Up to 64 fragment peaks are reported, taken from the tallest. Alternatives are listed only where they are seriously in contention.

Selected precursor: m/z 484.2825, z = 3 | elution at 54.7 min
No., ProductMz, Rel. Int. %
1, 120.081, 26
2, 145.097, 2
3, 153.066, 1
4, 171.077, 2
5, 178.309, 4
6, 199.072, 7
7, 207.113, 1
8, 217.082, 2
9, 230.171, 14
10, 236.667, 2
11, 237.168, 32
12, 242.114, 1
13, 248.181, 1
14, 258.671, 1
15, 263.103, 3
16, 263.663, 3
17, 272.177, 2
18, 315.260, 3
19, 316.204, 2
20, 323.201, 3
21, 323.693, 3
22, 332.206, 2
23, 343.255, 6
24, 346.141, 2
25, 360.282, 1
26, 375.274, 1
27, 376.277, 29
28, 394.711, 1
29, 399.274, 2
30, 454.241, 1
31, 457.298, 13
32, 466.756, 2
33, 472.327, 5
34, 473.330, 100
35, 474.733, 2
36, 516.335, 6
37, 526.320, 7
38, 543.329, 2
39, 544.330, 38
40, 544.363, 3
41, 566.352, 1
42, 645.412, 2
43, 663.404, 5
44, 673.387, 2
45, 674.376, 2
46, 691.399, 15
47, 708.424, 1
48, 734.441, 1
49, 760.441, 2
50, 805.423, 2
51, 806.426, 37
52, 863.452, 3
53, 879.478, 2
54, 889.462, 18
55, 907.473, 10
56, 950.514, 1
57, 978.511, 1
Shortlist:
1. (+229.16)-INSFDTAPK(+229.16) (confident)
Modifications: a TMT 6/10/11-plex tag on the N-terminus and a TMT 6/10/11-plex tag on K9 | Precursor mass error: +1.6 ppm | Share of listed intensity explained: 87% | Cleavages seen: 8 of 8 | Measured neutral mass: 1449.826 Da | Order not fixed by the main ion series: none
Annotation: 120.081: F immonium, 199.072: internal-DT-H2O, 217.082: internal-DT, 230.171: whole tag, 237.168: y2^2, 263.103: internal-FD, 315.260: a1, 343.255: b1, 376.277: y1, 457.298: b2, 473.330: y2, 516.335: a3, 526.320: b3-H2O, 544.330: b3, 544.363: y3, 645.412: y4, 663.404: a4, 673.387: b4-H2O, 674.376: b4-NH3, 691.399: b4, 760.441: y5, 806.426: b5, 879.478: a6, 889.462: b6-H2O, 907.473: b6, 950.514: a7, 978.511: b7

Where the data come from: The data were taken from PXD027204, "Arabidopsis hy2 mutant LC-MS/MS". Organism of origin: Arabidopsis thaliana. Seedlings lysed in urea/SDS buffer, FASP digestion, TMT6 labelling, offline pre-fractionation on Ultimate 3000, nano-LC-MS/MS on Orbitrap Fusion Lumos with EASY-nLC; Proteome Discoverer 2.1 and Scaffold Q+. The sample: strain: Col-4; material: seedlings; genotype: wild type; medium: half-strength Murashige and Skoog, 1% sucrose, agar; fraction: 5. Proteins were subjected to digestion with trypsin. Instrument: Orbitrap Fusion Lumos (fragmentation by HCD).